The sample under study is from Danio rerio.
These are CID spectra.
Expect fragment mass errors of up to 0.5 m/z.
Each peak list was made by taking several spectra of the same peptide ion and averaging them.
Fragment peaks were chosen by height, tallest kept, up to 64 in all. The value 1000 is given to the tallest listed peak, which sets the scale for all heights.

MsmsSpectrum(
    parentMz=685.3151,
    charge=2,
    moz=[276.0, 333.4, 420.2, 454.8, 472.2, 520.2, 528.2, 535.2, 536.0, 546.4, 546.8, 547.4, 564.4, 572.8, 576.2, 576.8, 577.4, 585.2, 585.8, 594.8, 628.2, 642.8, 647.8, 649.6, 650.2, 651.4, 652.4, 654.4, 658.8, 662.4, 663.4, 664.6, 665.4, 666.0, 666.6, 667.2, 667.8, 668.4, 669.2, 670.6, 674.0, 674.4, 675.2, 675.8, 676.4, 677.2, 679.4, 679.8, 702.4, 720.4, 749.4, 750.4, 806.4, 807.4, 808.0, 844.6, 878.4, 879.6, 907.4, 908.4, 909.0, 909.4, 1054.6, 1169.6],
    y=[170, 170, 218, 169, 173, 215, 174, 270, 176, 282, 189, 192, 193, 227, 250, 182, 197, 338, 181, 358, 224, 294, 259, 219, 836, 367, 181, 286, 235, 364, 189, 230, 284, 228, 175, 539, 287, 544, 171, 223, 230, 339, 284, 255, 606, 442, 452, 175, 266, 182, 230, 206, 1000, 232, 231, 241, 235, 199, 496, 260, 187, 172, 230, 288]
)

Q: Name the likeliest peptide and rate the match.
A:
* SIDFTGVDDSTGR, almost certain, 99%

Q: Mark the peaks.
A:
420.2,y4
535.2,y5
564.4,b5
585.2,y11^2
650.2,y6
676.4,precursor-H2O^2
702.4,b7-H2O
720.4,b7
749.4,y7
806.4,y8
807.4,y8 iso1
907.4,y9
908.4,y9 iso1
1054.6,y10
1169.6,y11